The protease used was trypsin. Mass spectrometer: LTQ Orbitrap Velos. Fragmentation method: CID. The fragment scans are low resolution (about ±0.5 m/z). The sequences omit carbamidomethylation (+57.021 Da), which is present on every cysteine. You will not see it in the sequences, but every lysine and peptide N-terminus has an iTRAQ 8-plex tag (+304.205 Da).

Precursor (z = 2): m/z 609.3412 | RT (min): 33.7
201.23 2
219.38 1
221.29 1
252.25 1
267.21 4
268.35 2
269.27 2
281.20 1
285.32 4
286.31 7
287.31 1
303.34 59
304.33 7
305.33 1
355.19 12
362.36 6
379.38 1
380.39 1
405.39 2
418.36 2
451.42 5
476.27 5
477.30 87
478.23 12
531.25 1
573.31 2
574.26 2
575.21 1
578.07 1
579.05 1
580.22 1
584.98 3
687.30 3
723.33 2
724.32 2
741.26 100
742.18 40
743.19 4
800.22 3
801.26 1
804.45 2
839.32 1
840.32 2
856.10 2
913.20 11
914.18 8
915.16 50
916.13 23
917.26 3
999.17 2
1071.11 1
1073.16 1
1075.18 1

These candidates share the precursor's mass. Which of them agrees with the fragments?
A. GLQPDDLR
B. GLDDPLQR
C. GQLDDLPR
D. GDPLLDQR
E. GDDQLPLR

The peptide is GDPLLDQR (D).

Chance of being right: 0.99
Peak annotations: y6 741.26 | b2 477.30 | y2 303.34 | b6 915.16 | y6 isotope 742.18 | b6 isotope 916.13 | b2 isotope 478.23 | b5 800.22 | b4 687.30 | b5 isotope 801.26